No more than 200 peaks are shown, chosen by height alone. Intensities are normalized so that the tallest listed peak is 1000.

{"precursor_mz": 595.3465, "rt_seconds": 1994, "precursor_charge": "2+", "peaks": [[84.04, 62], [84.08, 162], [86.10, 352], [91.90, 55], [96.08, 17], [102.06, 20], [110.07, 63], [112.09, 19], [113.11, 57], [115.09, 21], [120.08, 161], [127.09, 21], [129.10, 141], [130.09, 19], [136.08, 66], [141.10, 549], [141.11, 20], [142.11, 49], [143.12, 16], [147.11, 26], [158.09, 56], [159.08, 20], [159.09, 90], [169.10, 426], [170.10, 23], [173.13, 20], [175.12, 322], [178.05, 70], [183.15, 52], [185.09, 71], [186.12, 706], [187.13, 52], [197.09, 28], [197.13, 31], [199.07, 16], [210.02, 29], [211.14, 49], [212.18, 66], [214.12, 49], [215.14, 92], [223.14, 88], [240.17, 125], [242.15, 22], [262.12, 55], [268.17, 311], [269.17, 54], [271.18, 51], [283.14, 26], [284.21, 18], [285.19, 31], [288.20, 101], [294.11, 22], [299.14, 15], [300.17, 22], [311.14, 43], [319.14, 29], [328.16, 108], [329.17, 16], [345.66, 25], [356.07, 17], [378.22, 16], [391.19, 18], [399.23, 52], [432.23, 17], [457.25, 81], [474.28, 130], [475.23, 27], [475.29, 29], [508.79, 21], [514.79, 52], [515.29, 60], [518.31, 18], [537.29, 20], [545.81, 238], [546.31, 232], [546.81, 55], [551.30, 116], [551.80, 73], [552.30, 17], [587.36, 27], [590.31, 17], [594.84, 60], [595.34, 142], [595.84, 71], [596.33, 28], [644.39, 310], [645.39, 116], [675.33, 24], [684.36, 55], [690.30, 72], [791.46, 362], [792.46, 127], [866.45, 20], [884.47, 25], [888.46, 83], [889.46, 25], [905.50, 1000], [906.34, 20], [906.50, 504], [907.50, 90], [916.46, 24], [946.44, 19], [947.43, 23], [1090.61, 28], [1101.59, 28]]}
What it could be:
* VK(cam)NFGIWLR (0.90)
Chemical formula: C57H88N16O12
Theoretical neutral mass: 1188.6768 Da
Backbone bonds with an ion: 8 of 8
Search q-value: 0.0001
Organism: Homo sapiens
Residues whose order the peaks leave open: none
Peak identities:
y1+: 175.12
y2+: 288.20
y3+: 474.28
y4+: 587.36
y5+: 644.39
y6+: 791.46
y7+: 905.50
y8+: 1090.61
y8++: 545.81
b2+: 285.19
b3+: 399.23
y1-NH3+: 158.09
y2-NH3+: 271.18
y3-NH3+: 457.25
y7-NH3+: 888.46
y8-NH3++: 537.29
b2-NH3+: 268.17
b7-H2O+: 884.47
internal NF: 262.12
internal IW: 300.17
internal NFG: 319.14
internal NFGI: 432.23
L/I immonium: 86.10
R-NH3 immonium: 112.09
F immonium: 120.08
W immonium: 159.09
b2-NH3+ M+1: 269.17
y3+ M+1: 475.29
y8++ M+1: 546.31
y8++ M+2: 546.81
y5+ M+1: 645.39
y6+ M+1: 792.46
y7-NH3+ M+1: 889.46
y7+ M+1: 906.50
y7+ M+2: 907.50

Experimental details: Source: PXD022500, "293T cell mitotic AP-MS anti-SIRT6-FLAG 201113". The sample was prepared from Homo sapiens. Recorded for this sample: strain: HEK293T; material: cells; treatment: paclitaxel (mitotic arrest); time: mitosis; medium: DMEM with 10% fetal bovine serum; extract: anti-FLAG immunoprecipitation, in-gel digest. Peptides were produced with trypsin as the protease. Precursors were fragmented using HCD; instrument: Q Exactive HF.